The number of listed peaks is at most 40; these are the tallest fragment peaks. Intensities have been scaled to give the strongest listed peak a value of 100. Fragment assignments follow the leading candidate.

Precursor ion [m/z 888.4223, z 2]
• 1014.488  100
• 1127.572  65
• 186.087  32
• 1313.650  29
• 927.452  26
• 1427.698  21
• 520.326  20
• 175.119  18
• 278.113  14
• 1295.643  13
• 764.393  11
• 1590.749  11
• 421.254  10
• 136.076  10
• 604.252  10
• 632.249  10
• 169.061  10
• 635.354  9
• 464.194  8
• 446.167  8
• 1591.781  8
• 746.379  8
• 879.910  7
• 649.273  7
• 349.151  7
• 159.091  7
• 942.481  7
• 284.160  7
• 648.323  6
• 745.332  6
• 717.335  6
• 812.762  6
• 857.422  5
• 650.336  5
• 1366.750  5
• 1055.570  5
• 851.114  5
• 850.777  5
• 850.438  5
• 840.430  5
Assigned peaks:
136.076: Y immonium
159.091: W immonium
169.061: b2-NH3
175.119: y1
186.087: b2
278.113: YN internal
349.151: b3
421.254: y3
446.167: b4-NH3
464.194: YNW internal
520.326: y4
632.249: b5-NH3
635.354: y5
648.323: y10-H2O++
649.273: b5
745.332: b6-NH3
746.379: y6-H2O
764.393: y6
879.910: precursor-NH3++
927.452: y7
1014.488: y8
1127.572: y9
1295.643: y10-H2O
1313.650: y10
1427.698: y11
1590.749: y12
Likeliest peptide: GQYNWLSYEDVFVR (confidence 99%)
Modifications: none | Protein match: Fatty acid CoA ligase Acsl3 (ACSL3, O95573) | Species: Homo sapiens

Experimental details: Species: Homo sapiens. Experimental condition: run type: fraction series; strain: Hep3B; material: cells; health: hepatocellular carcinoma; method: Q Exactive, data-dependent LC-MS/MS; fraction: fraction 11. Fragmentation was done with HCD.